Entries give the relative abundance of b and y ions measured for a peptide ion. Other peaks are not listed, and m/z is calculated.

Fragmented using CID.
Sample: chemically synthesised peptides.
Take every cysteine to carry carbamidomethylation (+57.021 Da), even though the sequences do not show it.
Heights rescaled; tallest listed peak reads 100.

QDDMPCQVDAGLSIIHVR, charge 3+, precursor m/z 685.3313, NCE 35
244.09:1 (b2)
274.19:3 (y2)
359.12:4 (b3)
362.73:3 (y6^2)
411.25:8 (y3)
419.27:3 (y7^2)
447.78:2 (y8^2)
483.30:8 (y9^2)
490.16:5 (b4)
524.33:15 (y4)
540.81:6 (y10^2)
590.35:8 (y11^2)
637.41:7 (y5)
654.38:7 (y12^2)
724.45:15 (y6)
734.39:4 (y13^2)
782.92:100 (y14^2)
837.53:3 (y7)
848.44:12 (y15^2)
875.30:2 (b7)
890.90:1 (b16^2)
894.55:6 (y8)
905.95:19 (y16^2)
940.44:2 (b17^2)
963.46:4 (y17^2)
965.59:3 (y9)
1080.62:4 (y10)
1179.68:1 (y11)

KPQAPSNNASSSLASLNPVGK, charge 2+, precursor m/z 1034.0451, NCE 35
354.21:5 (b3)
400.26:52 (y4)
425.25:17 (b4)
498.25:3 (b10^2)
514.30:24 (y5)
522.30:2 (b5)
536.80:3 (y11^2)
580.32:2 (y12^2)
609.34:3 (b6)
615.84:3 (y13^2)
627.38:11 (y6)
641.82:3 (b13^2)
672.86:2 (y14^2)
677.34:3 (b14^2)
714.41:35 (y7)
720.86:5 (b15^2)
723.38:6 (b7)
729.88:2 (y15^2)
777.40:3 (b16^2)
785.45:24 (y8)
821.92:14 (y17^2)
834.42:11 (b17^2)
837.42:8 (b8)
857.44:23 (y18^2)
882.95:6 (b18^2)
898.54:9 (y9)
908.46:14 (b9)
921.47:18 (y19^2)
932.48:6 (b19^2)
960.99:8 (b20^2)
970.00:100 (y20^2)
985.57:18 (y10)
995.49:20 (b10)
1072.60:14 (y11)
1082.52:9 (b11)
1159.63:23 (y12)
1169.55:8 (b12)
1230.67:14 (y13)
1282.64:23 (b13)
1344.71:11 (y14)
1353.68:36 (b14)
1440.71:14 (b15)
1458.75:8 (y15)
1545.79:5 (y16)
1553.79:33 (b16)
1642.84:58 (y17)
1667.83:70 (b17)
1713.88:30 (y18)
1841.94:3 (y19)
1863.96:5 (b19)

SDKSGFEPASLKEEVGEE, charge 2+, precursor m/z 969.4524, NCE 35
331.16:1 (b3)
334.12:1 (y3)
418.19:4 (b4)
433.19:4 (y4)
475.21:4 (b5)
503.73:1 (b10^2)
562.24:4 (y5)
622.28:12 (b6)
624.32:3 (b12^2)
658.81:1 (y12^2)
688.84:3 (b13^2)
691.28:4 (y6)
732.35:2 (y13^2)
751.33:55 (b7)
753.36:12 (b14^2)
760.86:2 (y14^2)
802.89:47 (b15^2)
804.38:18 (y15^2)
819.37:27 (y7)
831.40:14 (b16^2)
848.38:4 (b8)
868.42:77 (y16^2)
895.93:68 (b17^2)
919.42:13 (b9)
925.94:46 (y17^2)
932.46:15 (y8)
1006.45:6 (b10)
1019.49:15 (y9)
1090.53:5 (y10)
1119.53:17 (b11)
1187.58:100 (y11)
1247.63:11 (b12)
1316.62:14 (y12)
1376.67:6 (b13)
1463.69:5 (y13)
1505.71:17 (b14)
1520.71:7 (y14)
1604.78:3 (b15)
1607.74:11 (y15)

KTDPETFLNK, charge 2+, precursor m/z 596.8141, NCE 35
230.15:4 (b2)
261.16:6 (y2)
345.18:45 (b3)
374.24:4 (y3)
424.73:4 (y7^2)
521.31:4 (y4)
523.76:1 (b9^2)
571.27:4 (b5)
622.36:8 (y5)
672.32:3 (b6)
751.40:1 (y6)
819.39:6 (b7)
848.45:100 (y7)
932.47:12 (b8)
963.48:20 (y8)
1046.52:10 (b9)
1064.53:35 (y9)

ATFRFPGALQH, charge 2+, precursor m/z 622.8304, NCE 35
284.14:5 (y2)
397.22:7 (y3)
424.72:4 (b8^2)
463.25:2 (y8^2)
468.26:6 (y4)
476.26:36 (b4)
481.27:8 (b9^2)
525.28:4 (y5)
536.79:12 (y9^2)
545.30:8 (b10^2)
587.31:5 (y10^2)
720.38:2 (b6)
769.40:7 (y7)
777.40:5 (b7)
848.44:22 (b8)
925.50:1 (y8)
961.53:43 (b9)
1072.57:4 (y9)
1089.58:100 (b10)

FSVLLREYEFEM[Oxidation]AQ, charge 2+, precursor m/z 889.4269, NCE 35
365.15:19 (y3)
494.19:15 (y4)
560.34:3 (b5)
569.30:1 (b9^2)
641.26:49 (y5)
707.36:8 (b11^2)
716.45:16 (b6)
722.84:3 (y11^2)
770.30:32 (y6)
772.38:11 (y12^2)
780.87:51 (b12^2)
815.89:41 (y13^2)
845.49:17 (b7)
933.37:9 (y7)
1008.55:70 (b8)
1062.41:7 (y8)
1137.59:100 (b9)
1218.51:12 (y9)
1284.66:85 (b10)
1331.59:6 (y10)
1413.70:55 (b11)
1444.68:2 (y11)
1560.74:26 (b12)
1631.78:17 (b13)

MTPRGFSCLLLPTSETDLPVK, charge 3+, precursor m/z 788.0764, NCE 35
343.23:9 (y3)
456.32:5 (y4)
486.25:1 (b4)
525.75:8 (b9^2)
543.79:60 (y10^2)
571.34:3 (y5)
582.29:40 (b10^2)
600.33:18 (y11^2)
638.83:86 (b11^2)
656.87:3 (y12^2)
672.39:7 (y6)
687.36:4 (b12^2)
690.34:1 (b6)
713.41:2 (y13^2)
737.88:4 (b13^2)
777.37:4 (b7)
801.44:7 (y7)
836.94:3 (y15^2)
845.92:6 (b15^2)
888.47:8 (y8)
896.44:5 (b16^2)
937.40:2 (b8)
938.99:1 (y17^2)
953.96:11 (b17^2)
989.51:5 (y9)
1010.50:42 (b18^2)
1017.04:1 (y18^2)
1050.49:4 (b9)
1059.02:2 (b19^2)
1065.57:3 (y19^2)
1086.57:100 (y10)
1108.56:15 (b20^2)
1163.57:12 (b10)
1199.65:10 (y11)
1276.65:23 (b11)
1312.74:2 (y12)

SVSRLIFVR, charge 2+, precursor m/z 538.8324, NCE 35
175.12:54 (y1)
187.11:12 (b2)
215.62:2 (b4^2)
272.17:1 (b5^2)
274.19:16 (y2)
402.24:13 (b7^2)
421.26:52 (y3)
430.24:31 (b4)
445.78:29 (y7^2)
451.78:2 (b8^2)
495.32:5 (y8^2)
534.34:19 (y4)
543.32:8 (b5)
647.42:76 (y5)
656.41:53 (b6)
803.48:69 (b7)
890.56:1 (y7)
902.55:100 (b8)

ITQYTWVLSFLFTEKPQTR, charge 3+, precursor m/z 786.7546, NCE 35
276.17:1 (y2)
343.20:2 (b3)
430.24:2 (y7^2)
501.28:5 (y4)
503.77:3 (y8^2)
506.26:4 (b4)
560.31:2 (y9^2)
607.31:3 (b5)
629.37:3 (y5)
633.85:3 (y10^2)
677.36:21 (y11^2)
733.90:27 (y12^2)
758.42:4 (y6)
859.46:2 (y7)
876.48:53 (y14^2)
892.46:3 (b7)
927.00:67 (y15^2)
1005.54:2 (b8)
1006.53:3 (y8)
1008.53:98 (y16^2)
1072.56:100 (y17^2)
1119.62:2 (y9)
1123.09:19 (y18^2)

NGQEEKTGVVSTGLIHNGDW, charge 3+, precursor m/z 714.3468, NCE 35
205.10:1 (y1)
320.12:2 (y2)
429.17:1 (b4)
472.23:5 (b9^2)
491.19:4 (y4)
506.75:3 (y9^2)
521.76:11 (b10^2)
550.26:4 (y10^2)
558.22:3 (b5)
565.28:5 (b11^2)
599.80:5 (y11^2)
615.80:4 (b12^2)
628.25:13 (y5)
644.31:7 (b13^2)
677.84:1 (y13^2)
686.31:4 (b6)
700.85:10 (b14^2)
741.33:11 (y6)
757.40:14 (b15^2)
825.93:24 (b16^2)
844.38:1 (b8)
854.42:6 (y7)
856.93:2 (y16^2)
882.95:5 (b17^2)
911.44:28 (y8)
921.46:4 (y17^2)
943.45:9 (b9)
968.97:100 (b19^2)
1012.48:5 (y9)
1042.52:4 (b10)
1099.52:7 (y10)

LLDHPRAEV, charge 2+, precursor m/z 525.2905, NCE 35
227.18:6 (b2)
342.20:8 (b3)
354.69:34 (y6^2)
366.71:4 (b6^2)
402.23:2 (b7^2)
412.21:41 (y7^2)
466.75:27 (b8^2)
468.75:22 (y8^2)
474.27:6 (y4)
479.26:26 (b4)
571.32:100 (y5)
708.38:29 (y6)
732.42:2 (b6)
803.45:1 (b7)
823.41:33 (y7)
932.49:2 (b8)
936.49:2 (y8)